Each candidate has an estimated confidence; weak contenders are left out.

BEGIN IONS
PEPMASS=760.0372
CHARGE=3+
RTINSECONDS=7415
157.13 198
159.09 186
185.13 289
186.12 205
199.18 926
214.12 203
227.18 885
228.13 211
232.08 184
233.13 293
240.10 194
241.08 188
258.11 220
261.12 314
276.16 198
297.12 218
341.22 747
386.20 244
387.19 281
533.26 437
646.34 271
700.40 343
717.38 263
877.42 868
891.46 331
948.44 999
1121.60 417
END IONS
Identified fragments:
- 276.16: y2
- 533.26: y4
- 646.34: y5
- 717.38: y6
- 877.42: y7
- 948.44: y8
- 227.18: b2
- 341.22: b3
- 700.40: b6
- 386.20: y3-H2O
- 387.19: y3-NH3
- 199.18: a2
- 157.13: AI-CO internal
- 185.13: AI internal
- 186.12: VN-CO internal
- 214.12: VN internal
- 228.13: IN internal
- 232.08: AC[Carbamidomethyl] internal
- 233.13: PY-CO internal
- 240.10: EQ-H2O internal
- 258.11: EQ internal
- 261.12: PY internal
Suggested sequence: IINPYVNTQDTAAC[Carbamidomethyl]AIEQEK
How sure: fairly confident
PTMs: carbamidomethylation on C14 | Calculated mass: 2277.0947 Da | Precursor mass error: -2.2 ppm | Share of listed intensity explained: 87% | Bonds covered: 9 of 19 | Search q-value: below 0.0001 | Source protein: UPF0313 protein PA4928 (PA4928, Q9HUN6) | Taxon: Pseudomonas aeruginosa | Observed mass: 2277.090 Da | Order not shown by the fragments: P4-V6, N7-A12, E17-Q18, E19-K20

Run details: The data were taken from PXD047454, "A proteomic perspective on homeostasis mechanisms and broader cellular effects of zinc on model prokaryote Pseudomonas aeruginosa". The sample under study is from Pseudomonas aeruginosa PAO1. Experimental condition: material: cells; medium: M9 minimal medium; time: 16 h (mid-log phase). The sample was digested using trypsin. The instrument used was Q Exactive.